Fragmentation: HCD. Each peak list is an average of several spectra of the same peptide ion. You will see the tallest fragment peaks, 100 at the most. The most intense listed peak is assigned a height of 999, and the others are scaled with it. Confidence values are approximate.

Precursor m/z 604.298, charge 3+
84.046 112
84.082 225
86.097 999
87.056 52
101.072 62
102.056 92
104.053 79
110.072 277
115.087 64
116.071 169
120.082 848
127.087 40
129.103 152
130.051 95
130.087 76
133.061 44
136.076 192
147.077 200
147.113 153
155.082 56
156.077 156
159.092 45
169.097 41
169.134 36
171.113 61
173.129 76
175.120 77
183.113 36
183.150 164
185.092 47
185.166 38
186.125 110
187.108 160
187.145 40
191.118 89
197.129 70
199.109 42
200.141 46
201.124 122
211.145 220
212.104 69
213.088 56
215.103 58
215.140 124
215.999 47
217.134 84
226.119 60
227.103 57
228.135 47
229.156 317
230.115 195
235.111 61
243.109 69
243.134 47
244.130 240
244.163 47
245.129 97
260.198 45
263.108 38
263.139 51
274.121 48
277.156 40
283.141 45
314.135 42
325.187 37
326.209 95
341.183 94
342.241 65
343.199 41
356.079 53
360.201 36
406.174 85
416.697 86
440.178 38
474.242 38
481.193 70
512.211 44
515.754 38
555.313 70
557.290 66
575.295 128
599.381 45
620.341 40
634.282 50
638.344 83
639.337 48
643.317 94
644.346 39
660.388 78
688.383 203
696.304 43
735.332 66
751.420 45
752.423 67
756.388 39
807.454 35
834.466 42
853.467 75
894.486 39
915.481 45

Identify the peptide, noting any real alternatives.
RSVMTLFSGPTDIYSH
Probability: 99%

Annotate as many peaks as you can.
| m/z | ion |
|---|---|
| 86.097 | immonium L/I |
| 104.053 | immonium M |
| 110.072 | immonium H |
| 120.082 | immonium F |
| 136.076 | immonium Y |
| 156.077 | y1 |
| 243.109 | y2 |
| 314.135 | int PTD |
| 406.174 | y3 |
| 416.697 | y7(2+) |
| 557.290 | b5-18 |
| 575.295 | b5 |
| 634.282 | y5 |
| 660.388 | a6 |
| 688.383 | b6 |
| 735.332 | y6 |

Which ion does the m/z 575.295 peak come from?
That peak, m/z 575.295, is b5: the first 5 residues (RSVMT), charge 1+.

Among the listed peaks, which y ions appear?
y1, y2, y3, y5, y6 and y7.

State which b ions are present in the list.
b5 and b6.

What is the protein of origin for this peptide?
Stringent starvation protein A (sspA, P0ACA3), residues 8 to 23.